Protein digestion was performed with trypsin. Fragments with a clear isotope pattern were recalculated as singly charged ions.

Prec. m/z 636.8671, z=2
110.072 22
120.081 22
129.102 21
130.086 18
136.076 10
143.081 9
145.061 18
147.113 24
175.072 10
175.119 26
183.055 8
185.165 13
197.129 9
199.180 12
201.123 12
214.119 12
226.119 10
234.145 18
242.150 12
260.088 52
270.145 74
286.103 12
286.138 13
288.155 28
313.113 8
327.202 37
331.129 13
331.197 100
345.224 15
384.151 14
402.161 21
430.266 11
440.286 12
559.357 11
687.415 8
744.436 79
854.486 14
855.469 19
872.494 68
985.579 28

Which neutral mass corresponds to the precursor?
1271.720 Da, where the mass equals 2 times (m/z − 1.00728).

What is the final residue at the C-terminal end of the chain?
Arginine [R].

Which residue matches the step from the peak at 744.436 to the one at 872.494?
Here the gap is 128.058, a match for glutamine (Q) with its residue mass of 128.059.

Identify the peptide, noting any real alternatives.
* SSLLQGQTLGIR - 0.99

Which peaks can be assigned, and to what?
b2 175.07
y1 175.12
int. SL 201.12
int. LQ 242.15
b3-H2O 270.15
b3 288.16
y3 345.22
y5 559.36
y6 687.42
y7 744.44
y8-H2O 854.49
y8-NH3 855.47
y8 872.49
y9 985.58